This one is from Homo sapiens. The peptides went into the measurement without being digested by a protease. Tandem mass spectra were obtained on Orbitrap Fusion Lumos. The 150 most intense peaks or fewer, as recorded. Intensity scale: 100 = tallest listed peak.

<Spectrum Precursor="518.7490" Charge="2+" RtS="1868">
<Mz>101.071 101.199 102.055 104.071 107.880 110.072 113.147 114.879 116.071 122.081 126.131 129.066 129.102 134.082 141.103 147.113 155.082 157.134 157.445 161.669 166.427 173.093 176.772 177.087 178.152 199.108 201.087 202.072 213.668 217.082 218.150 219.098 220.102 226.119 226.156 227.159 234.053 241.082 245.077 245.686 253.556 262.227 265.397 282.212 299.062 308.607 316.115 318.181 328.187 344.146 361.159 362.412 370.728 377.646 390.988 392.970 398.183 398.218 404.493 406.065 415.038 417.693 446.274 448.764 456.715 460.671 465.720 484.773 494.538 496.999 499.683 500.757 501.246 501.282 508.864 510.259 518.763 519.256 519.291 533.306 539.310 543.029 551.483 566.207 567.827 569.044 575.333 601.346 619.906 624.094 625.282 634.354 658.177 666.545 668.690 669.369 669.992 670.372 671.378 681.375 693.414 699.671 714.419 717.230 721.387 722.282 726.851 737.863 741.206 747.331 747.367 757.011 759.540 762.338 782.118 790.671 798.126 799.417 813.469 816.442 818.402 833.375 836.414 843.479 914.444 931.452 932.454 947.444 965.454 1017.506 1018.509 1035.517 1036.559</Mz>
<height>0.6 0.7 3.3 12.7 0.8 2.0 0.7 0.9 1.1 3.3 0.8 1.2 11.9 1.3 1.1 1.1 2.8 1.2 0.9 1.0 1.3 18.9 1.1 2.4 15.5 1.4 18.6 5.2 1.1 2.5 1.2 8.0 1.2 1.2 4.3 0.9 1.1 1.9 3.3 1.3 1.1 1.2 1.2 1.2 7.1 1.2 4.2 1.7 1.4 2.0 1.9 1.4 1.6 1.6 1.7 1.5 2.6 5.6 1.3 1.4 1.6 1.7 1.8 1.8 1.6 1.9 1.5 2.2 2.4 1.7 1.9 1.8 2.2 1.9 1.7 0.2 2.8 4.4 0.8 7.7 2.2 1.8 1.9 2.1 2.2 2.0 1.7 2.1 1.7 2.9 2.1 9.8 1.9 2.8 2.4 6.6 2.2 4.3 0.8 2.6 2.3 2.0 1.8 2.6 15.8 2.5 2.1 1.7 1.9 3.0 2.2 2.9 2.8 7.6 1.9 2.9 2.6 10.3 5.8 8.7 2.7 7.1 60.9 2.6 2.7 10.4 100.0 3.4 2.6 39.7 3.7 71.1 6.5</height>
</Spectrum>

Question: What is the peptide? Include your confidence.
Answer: AEDSTSRLSA, probability 99%

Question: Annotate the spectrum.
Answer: Imm-E at 102.055; a2 at 173.093; y2 at 177.087; b2 at 201.087; b3 at 316.115; y4 at 446.274; y5 at 533.306; y6 at 634.354; y7 at 721.387; b7 at 747.331; y8-H2O at 818.402; y8 at 836.414; b9 at 947.444; y9 at 965.454

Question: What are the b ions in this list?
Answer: b2, b3, b7 and b9.

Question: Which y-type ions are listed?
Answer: y2, y4, y5, y6, y7, y8 and y9.